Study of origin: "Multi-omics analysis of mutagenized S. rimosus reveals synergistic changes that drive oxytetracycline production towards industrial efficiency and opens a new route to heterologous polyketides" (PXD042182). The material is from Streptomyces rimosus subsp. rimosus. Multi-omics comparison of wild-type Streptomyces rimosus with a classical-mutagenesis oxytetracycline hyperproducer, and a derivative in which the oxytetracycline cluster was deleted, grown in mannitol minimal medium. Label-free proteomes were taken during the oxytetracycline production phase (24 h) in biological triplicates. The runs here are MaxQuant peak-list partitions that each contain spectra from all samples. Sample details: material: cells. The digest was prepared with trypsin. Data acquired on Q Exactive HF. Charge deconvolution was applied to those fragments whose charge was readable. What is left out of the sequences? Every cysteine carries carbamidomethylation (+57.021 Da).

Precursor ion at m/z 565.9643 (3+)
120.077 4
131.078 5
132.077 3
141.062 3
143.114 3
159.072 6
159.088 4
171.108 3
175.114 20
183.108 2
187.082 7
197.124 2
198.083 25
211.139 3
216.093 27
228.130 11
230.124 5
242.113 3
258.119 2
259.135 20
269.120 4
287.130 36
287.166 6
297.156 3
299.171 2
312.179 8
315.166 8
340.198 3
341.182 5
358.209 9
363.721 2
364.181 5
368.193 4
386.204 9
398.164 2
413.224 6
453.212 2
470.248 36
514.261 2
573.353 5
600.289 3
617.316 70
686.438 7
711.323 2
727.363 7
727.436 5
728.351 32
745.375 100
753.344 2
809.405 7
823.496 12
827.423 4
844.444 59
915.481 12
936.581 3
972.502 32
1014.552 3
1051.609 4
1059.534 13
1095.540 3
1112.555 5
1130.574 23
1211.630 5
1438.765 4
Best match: AWGGLCDIHLLWVR (confidence 0.90)
Modifications: only the fixed ones | Calculated monoisotopic mass: 1694.8715 Da | Mass error: -0.3 ppm | Backbone bonds with an ion: 7 of 13 | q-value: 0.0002 | Measured neutral mass: 1694.871 Da | Order not fixed by the main ion series: A1-W2, G3-L5, L11-R14
Assigned peaks: y4 (573.353) | y5 (686.438) | y6 (823.496) | y7 (936.581) | y8 (1051.609) | y9 (1211.630) | y12 (1438.765)